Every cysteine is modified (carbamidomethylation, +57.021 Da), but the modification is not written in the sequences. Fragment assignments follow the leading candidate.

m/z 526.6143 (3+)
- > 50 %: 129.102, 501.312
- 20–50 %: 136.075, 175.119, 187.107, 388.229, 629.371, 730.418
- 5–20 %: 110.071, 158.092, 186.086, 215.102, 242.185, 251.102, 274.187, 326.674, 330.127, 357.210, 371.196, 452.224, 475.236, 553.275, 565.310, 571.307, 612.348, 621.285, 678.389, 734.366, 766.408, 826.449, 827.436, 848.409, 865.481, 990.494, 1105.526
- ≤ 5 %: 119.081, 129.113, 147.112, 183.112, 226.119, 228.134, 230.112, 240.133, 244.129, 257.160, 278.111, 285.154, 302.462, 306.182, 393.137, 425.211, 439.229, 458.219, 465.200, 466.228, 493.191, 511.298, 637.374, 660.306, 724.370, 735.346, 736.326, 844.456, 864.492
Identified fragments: 175.119 y1; 274.187 y2; 388.229 y3; 501.312 y4; 629.371 y5; 730.418 y6; 844.456 y7; 242.185 b2; 357.210 b3; 571.307 b5; 734.366 b6; 848.409 b7; 475.236 b8(2+); 158.092 y1-NH3; 257.160 y2-NH3; 612.348 y5-NH3; 826.449 y7-H2O; 827.436 y7-NH3; 990.494 y8-NH3; 1105.526 y9-NH3; 660.306 y11-NH3(2+); 724.370 y12-NH3(2+); 466.228 b8-H2O(2+); 187.107 int DV-CO; 215.102 int DV; 228.134 int LN; 230.112 int TQ; 244.129 int KD; 278.111 int YN; 330.127 int DVD; 393.137 int DYN; 493.191 int DVDY; 129.113 Imm-R; 136.075 Imm-Y
Proposed peptide: IKDVDYNTQLNVR
Reliability: 98%
PTMs: none; Theoretical neutral mass: 1576.8209 Da; Intensity explained: 67%; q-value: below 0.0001; Neutral mass: 1576.821 Da; Residues the ladder does not order: I1-K2, V4-D5

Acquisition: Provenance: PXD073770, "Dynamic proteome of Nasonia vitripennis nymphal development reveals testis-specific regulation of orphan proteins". Biological source: Nasonia vitripennis. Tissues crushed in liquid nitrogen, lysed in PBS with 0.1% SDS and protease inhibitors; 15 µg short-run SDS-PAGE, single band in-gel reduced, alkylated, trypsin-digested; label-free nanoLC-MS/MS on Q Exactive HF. The digest was prepared with trypsin. Note that the instrument was Q Exactive HF.